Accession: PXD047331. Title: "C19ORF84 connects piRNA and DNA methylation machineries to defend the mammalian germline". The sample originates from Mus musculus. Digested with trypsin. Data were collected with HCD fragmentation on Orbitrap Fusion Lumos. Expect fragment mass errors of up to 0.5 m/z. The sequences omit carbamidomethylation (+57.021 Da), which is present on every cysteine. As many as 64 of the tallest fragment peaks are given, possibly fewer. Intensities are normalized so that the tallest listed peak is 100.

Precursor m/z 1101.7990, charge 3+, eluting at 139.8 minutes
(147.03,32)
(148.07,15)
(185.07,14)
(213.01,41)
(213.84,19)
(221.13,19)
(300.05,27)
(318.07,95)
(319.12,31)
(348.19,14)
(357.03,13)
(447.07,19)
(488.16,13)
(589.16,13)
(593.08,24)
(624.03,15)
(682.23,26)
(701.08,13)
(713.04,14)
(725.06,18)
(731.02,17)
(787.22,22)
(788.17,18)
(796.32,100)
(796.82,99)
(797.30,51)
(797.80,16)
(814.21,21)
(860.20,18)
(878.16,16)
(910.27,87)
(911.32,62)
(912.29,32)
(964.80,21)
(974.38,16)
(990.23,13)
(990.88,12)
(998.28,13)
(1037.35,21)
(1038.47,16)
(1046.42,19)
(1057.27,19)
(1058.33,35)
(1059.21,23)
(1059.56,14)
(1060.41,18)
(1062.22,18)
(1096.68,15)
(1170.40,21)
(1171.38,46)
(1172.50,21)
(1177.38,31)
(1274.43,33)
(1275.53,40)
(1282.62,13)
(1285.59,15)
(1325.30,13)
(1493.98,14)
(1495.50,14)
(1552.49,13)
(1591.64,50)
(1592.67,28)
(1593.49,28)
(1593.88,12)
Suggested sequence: EQDDTAAM[Oxidation]LADFIDCPPDDEKPPPATEPDS (0.99)
Monoisotopic mass: 3302.3755 Da
Precursor mass error: -0.1 ppm
Intensity explained: 40%
Protein's organism: Mus musculus
Measured neutral mass: 3302.375 Da
Order taken from the database: E1-D4, A6-M8, L9-A10, I13-D14, P16-D18, D19-K21, P22-T26, D29-S30
Peak assignments:
221.13  y2
300.05  y3-H2O
318.07  y3
447.07  y4
488.16  b4
589.16  b5
796.32  y15^2
860.20  b8-H2O
878.16  b8
910.27  y9
911.32  y9 M+1
974.38  b9-NH3
990.23  y18^2
1062.22  b10
1177.38  b11
1282.62  y12
1285.59  b23-H2O^2
1493.98  b27^2
1552.49  b14
1591.64  y15
1592.67  y15 M+1